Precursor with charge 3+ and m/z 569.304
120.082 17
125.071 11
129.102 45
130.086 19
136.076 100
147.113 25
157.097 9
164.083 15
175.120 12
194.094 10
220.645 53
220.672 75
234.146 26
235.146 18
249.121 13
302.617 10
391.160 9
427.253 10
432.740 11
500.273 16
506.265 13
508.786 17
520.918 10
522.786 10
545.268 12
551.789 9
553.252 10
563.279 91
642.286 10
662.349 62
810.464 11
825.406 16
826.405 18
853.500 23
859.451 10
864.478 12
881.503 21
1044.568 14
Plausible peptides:
* NKRPLSNAYVGSNASK (90%)
PTMs: none
Chemical formula: C72H120N24O24
Share of listed intensity explained: 60%
Cleavages seen: 7 of 15
Protein: Ubiquitin-like protein, putative (PF3D7_0922100, Q8I2T2)
Position in protein: 1447-1462
Protein's organism: Plasmodium falciparum
Neutral mass: 1704.890 Da
Ions assigned: {"imm Y": 136.08, "y6": 563.28, "y7": 662.35, "y1-H2O": 129.10, "y2": 234.15, "y1": 147.11, "a8": 853.50, "b8": 881.50, "y1-NH3": 130.09, "y8": 825.41, "b9": 1044.57, "y5": 506.27, "y6-H2O": 545.27, "b8-NH3": 864.48, "b8-NH3++": 432.74, "b7": 810.46, "b9++": 522.79, "int. VG": 157.10}

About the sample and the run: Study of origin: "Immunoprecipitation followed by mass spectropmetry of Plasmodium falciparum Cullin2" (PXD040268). Derived from Plasmodium falciparum 3D7. Sample conditions: material: asexual blood-stage parasites (saponin-isolated); genotype: PfCullin-2-cDDHA knock-in (HA-tagged); treatment: bait PfCullin-2-HA; extract: anti-HA immunoprecipitate. The peptides result from digestion with trypsin. MS2 spectra: HCD, acquired on Q Exactive HF.